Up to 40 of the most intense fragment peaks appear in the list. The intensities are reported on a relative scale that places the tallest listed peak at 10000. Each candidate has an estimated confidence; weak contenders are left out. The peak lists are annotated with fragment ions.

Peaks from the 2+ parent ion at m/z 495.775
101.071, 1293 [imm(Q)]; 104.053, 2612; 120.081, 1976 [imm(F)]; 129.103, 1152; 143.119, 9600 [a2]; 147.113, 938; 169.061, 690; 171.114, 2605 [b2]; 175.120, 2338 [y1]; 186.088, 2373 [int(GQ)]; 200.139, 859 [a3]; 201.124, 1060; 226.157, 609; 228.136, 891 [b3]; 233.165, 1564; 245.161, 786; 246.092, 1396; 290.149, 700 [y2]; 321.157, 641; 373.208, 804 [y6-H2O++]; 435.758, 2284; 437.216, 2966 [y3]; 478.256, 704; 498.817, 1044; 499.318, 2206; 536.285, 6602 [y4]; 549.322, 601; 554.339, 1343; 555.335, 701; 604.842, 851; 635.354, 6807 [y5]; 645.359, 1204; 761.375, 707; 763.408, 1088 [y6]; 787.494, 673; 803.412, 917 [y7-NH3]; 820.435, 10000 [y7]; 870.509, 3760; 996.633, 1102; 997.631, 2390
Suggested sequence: GIGQVVFDR (confidence 99%)
Modified residues: none | Elemental formula: C44H71N13O13 | Calculated mass: 989.5294 Da | Matched intensity: 63% | Backbone bonds with an ion: 7 of 8 | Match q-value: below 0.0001 | Organism: Acididesulfobacillus acetoxydans

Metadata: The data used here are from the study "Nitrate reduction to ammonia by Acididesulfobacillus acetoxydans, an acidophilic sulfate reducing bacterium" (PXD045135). Biological source: Acididesulfobacillus acetoxydans. Sample conditions: strain: DSM 29876; material: cells; medium: anoxic basal medium with glycerol and yeast extract; time: mid-exponential phase; treatment: nitrate as electron acceptor (20 mM nitrate). Proteolytic enzyme: trypsin. Measured on Orbitrap Exploris 480 (HCD).